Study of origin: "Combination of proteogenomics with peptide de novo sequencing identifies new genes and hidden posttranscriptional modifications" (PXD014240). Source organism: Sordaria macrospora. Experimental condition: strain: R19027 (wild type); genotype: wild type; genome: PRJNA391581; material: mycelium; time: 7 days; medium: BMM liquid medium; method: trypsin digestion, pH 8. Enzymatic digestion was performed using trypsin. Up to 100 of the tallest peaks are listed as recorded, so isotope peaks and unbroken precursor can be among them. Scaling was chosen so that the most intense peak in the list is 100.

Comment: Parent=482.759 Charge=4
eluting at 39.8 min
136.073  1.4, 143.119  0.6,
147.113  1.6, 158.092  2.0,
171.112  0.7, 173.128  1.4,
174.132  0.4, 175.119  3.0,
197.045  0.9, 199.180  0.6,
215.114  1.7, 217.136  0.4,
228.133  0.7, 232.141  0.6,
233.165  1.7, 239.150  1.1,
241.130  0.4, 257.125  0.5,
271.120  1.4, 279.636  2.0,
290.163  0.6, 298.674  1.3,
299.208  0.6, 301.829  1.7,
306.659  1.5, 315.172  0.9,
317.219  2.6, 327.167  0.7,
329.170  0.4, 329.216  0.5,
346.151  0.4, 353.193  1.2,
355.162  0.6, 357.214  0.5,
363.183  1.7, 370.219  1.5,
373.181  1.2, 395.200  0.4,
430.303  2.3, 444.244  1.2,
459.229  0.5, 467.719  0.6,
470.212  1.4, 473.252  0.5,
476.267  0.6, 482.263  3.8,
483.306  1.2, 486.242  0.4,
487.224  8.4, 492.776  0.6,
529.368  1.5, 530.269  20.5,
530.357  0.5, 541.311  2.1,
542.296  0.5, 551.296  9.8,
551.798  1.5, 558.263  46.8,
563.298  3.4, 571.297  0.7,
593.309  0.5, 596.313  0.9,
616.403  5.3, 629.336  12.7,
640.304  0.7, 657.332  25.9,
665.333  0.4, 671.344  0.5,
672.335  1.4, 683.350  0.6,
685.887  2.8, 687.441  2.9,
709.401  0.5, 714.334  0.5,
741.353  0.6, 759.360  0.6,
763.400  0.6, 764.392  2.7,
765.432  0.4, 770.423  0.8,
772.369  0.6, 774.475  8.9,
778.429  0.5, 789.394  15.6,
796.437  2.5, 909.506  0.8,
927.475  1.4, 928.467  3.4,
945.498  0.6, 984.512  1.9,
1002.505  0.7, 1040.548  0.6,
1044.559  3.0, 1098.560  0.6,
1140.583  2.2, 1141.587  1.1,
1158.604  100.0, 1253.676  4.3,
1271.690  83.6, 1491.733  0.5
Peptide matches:
#1 TRDNAVLGGVRPESLMGR, 0.99
Elemental formula: C79H138N28O26S | Calculated monoisotopic mass: 1927.0058 Da | Backbone bonds with an ion: 14 of 17 | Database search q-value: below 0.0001 | Observed mass: 1927.007 Da
Ion assignments: 175.119 y_1, 232.141 y_2, 363.183 y_3, 476.267 y_4, 563.298 y_5, 789.394 y_7, 395.200 y_7++, 945.498 y_8, 473.252 y_8++, 1044.559 y_9, 551.296 y_10++, 1158.604 y_11, 1271.690 y_12, 685.887 y_13++, 778.429 y_15++, 373.181 b_3, 487.224 b_4, 558.263 b_5, 279.636 b_5++, 657.332 b_6, 329.170 b_6++, 770.423 b_7, 158.092 y_1-NH3, 215.114 y_2-NH3, 346.151 y_3-NH3, 772.369 y_7-NH3, 927.475 y_8-H2O, 928.467 y_8-NH3, 542.296 y_10-H2O++, 571.297 y_11-NH3++, 1253.676 y_12-H2O, 241.130 b_2-NH3, 271.120 b_5-NH3++, 640.304 b_6-NH3, 459.229 a_4, 530.269 a_5, 629.336 a_6, 143.119 internal AV-CO, 171.112 internal AV, 228.133 internal LGG, 370.219 internal GGVR, 551.798 y_10++ isotope
Apparently also in the isolation window: VKTDPMSASVIGIK (3+), giving 147.113 y_1, 317.219 y_3, 430.303 y_4, 444.244 b_4, 529.368 y_5, 616.403 y_6, 672.335 b_6, 687.441 y_7, 774.475 y_8